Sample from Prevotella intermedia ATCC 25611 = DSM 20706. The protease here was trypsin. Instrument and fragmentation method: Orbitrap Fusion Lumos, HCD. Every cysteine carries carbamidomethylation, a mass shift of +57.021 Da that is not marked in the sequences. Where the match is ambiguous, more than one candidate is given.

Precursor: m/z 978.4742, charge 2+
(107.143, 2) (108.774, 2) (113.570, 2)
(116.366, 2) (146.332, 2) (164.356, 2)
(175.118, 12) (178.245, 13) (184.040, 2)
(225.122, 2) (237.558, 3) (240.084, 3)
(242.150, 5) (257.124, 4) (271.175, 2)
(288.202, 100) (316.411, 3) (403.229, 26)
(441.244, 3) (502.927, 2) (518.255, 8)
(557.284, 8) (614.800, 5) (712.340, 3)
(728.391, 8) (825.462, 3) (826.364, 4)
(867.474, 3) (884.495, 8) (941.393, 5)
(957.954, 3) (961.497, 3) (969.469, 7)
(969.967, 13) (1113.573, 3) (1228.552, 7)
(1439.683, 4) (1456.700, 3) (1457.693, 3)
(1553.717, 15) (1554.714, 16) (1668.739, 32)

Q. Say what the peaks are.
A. y1 at 175.118, y2 at 288.202, y3 at 403.229, y4 at 518.255, y6 at 728.391, y7 at 884.495, y9^2 at 557.284, y10^2 at 614.800, b2 at 242.150, b4 at 441.244, b11 at 1228.552, b14 at 1553.717, b15 at 1668.739, y2-NH3 at 271.175, y7-NH3 at 867.474, b2-NH3 at 225.122, precursor-H2O^2 at 969.469, precursor-NH3^2 at 969.967, QQ internal at 257.124, b14 isotope at 1554.714

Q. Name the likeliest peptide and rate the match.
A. {"IQQAATDDNDRPIN(deam)DIR": "very strong"}

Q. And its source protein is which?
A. peptidylprolyl isomerase (CTM53_11785, A0AAJ3RPM9), residues 202 to 218 (other genes whose proteins hold it: 3).